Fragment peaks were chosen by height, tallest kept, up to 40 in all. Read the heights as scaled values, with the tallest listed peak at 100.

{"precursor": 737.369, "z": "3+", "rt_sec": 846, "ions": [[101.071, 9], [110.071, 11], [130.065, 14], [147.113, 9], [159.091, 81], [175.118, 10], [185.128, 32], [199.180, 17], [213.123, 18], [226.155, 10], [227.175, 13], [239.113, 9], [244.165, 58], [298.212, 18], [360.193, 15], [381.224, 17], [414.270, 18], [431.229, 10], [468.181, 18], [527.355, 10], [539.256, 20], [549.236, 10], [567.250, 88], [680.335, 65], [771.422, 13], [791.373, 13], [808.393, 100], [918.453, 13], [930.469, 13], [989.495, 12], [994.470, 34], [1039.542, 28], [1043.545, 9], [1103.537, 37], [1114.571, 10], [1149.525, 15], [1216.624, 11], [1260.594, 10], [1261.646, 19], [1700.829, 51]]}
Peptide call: HTDNVIQWLNAM(ox)DEIGLPK
P(correct): 0.99
Could also be: n/a
Chemical formula: C97H152N26O31S; Theoretical neutral mass: 2209.0838 Da; Backbone bonds with an ion: 14 of 18; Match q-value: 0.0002
Marked peaks: 147.113 is y1 +K, 244.165 is y2 +P, 414.270 is y4 +GL, 527.355 is y5 +I, 771.422 is y7 +DE, 918.453 is y8 +M(ox), 989.495 is y9 +A, 1103.537 is y10 +N, 1216.624 is y11 +L, 239.113 is b2 +HT, 468.181 is b4 +DN, 567.250 is b5 +V, 680.335 is b6 +I, 808.393 is b7 +Q, 994.470 is b8 +W, 226.155 is y2-H2O, 1039.542 is y10-CH4SO, 549.236 is b5-H2O, 791.373 is b7-NH3, 539.256 is a5, 101.071 is immonium Q, 110.071 is immonium H, 159.091 is immonium W

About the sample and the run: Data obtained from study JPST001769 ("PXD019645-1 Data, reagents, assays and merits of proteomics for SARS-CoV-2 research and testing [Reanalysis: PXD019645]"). The digest was prepared with trypsin. Recorded on Orbitrap Fusion Lumos.